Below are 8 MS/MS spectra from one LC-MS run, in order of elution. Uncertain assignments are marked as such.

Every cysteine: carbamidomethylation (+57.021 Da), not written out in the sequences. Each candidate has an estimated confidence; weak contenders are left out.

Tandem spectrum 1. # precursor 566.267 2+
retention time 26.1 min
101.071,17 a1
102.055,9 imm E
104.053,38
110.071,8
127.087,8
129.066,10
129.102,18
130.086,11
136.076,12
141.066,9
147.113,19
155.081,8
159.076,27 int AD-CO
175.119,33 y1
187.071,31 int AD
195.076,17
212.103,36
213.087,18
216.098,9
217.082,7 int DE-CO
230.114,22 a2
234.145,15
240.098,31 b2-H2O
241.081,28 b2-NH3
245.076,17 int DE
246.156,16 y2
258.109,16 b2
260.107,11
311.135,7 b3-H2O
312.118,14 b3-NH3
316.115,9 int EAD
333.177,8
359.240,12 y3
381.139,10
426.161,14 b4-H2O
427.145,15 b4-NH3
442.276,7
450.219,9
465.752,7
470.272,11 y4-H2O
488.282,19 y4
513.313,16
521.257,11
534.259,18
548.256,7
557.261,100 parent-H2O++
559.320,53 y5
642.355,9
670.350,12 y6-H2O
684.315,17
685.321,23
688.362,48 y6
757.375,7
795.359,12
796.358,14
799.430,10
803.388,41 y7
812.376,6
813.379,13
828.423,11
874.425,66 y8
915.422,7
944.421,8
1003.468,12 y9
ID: QEADEAT(fo)LAR - probable
Intensity explained: 59%
Bond coverage: 9 of 9
Protein: Glial fibrillary acidic protein (GFAP, P14136)

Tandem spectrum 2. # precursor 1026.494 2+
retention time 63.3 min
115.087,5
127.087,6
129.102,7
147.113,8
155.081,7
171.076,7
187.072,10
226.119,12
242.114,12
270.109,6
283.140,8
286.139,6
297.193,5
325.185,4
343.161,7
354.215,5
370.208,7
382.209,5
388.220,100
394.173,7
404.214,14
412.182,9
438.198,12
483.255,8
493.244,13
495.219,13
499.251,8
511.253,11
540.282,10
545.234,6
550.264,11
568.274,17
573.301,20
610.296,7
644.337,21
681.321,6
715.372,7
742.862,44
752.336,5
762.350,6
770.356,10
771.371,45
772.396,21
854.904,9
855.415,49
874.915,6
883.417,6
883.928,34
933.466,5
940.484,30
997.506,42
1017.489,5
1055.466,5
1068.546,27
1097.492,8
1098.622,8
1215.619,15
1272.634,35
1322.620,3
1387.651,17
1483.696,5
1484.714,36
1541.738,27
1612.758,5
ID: no confident match

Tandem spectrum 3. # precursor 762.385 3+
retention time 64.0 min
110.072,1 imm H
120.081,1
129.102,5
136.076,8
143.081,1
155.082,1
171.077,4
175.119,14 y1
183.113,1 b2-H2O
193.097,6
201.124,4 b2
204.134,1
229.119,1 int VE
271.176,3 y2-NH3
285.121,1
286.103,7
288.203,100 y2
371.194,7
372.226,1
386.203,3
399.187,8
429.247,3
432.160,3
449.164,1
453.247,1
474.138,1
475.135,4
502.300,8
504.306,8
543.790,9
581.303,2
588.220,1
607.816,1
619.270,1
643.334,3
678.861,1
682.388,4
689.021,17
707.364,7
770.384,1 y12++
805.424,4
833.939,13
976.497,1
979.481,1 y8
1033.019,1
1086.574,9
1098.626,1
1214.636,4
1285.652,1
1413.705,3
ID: TVEWLNMRSWCSGHLHLR selected as M+3 - possible

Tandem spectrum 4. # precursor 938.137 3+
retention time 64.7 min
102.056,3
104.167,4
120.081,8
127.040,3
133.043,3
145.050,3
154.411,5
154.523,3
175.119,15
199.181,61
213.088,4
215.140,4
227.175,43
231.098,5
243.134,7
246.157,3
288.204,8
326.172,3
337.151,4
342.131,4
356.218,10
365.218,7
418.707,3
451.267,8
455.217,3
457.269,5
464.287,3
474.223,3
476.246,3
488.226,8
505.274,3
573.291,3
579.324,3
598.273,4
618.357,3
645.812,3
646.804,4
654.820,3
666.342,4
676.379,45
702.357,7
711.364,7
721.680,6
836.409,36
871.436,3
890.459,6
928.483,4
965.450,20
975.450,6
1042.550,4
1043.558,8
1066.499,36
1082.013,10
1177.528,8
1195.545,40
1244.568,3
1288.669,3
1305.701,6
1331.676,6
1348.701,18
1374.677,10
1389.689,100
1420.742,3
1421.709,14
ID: no reliable match

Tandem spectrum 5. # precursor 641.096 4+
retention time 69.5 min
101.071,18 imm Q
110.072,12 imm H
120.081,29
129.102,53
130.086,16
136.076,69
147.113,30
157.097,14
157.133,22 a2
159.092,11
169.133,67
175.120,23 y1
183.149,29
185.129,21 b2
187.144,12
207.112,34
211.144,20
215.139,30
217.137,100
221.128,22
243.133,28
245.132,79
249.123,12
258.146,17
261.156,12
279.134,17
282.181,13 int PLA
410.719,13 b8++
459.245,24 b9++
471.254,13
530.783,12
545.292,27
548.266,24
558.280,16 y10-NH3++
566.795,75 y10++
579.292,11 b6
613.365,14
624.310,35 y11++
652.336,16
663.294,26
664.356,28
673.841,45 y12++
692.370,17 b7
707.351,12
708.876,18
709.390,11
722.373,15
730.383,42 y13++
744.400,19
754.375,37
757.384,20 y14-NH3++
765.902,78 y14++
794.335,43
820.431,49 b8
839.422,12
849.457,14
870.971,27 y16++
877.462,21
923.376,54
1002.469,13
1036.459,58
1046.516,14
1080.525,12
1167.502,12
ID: LAAGHELQPLAIVDQ(deam)RPSSRASSR selected as M+1 - possible

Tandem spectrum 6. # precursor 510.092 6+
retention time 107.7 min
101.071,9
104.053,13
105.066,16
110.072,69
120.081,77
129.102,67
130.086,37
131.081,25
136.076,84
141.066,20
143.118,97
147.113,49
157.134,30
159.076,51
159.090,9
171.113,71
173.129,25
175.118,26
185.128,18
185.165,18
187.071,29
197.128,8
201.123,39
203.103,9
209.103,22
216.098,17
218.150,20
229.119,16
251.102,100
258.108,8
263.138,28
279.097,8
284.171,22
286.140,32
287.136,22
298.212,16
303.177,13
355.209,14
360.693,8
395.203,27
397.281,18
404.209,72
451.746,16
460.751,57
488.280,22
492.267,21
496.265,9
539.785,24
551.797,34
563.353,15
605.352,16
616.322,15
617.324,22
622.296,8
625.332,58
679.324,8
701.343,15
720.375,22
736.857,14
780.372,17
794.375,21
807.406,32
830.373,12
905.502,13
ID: unknown

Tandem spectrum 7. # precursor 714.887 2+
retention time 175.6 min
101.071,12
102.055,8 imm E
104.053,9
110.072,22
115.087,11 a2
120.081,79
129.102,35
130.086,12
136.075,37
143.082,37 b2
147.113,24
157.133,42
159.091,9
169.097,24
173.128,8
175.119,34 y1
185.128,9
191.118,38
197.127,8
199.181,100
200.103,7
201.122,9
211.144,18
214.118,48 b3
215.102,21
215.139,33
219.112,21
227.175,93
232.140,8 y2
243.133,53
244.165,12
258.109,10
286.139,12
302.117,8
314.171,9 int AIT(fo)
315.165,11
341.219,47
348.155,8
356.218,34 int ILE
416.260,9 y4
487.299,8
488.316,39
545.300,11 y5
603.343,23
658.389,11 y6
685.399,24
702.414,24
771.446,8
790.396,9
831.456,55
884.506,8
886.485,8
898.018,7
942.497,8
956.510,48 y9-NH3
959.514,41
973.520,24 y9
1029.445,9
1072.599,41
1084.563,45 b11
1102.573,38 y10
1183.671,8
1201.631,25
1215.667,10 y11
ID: AAAIT(fo)SDILEALGR - probable or AAAITS(fo)DILEALGR - unlikely
Intensity explained: 25%
Bond coverage: 10 of 13
Protein: Periostin (POSTN, Q15063)

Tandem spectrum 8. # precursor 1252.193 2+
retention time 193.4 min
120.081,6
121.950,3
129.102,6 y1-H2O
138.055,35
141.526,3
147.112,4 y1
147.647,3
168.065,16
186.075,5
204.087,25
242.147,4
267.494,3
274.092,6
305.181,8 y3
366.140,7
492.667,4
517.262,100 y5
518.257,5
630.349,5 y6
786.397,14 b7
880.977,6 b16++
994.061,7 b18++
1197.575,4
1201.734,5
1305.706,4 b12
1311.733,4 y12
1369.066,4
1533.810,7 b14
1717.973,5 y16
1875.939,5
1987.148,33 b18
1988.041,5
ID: KDIVTNN(deam)GVIHLIDQVLIPDSAK - probable
Intensity explained: 58%
Bond coverage: 9 of 22
Protein: Periostin (POSTN, Q15063)

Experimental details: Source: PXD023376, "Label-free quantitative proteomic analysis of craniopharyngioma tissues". Source organism: Homo sapiens. Frozen tumor tissue digested with trypsin; label-free nanoLC-MS/MS on Ultimate 3000 RSLC with EASY-Spray C18 50 cm column coupled to Q Exactive Plus, data-dependent top-15 HCD acquisition. Proteins were cut into peptides with trypsin. The fragmentation method was HCD, and the measurements were made on Q Exactive Plus.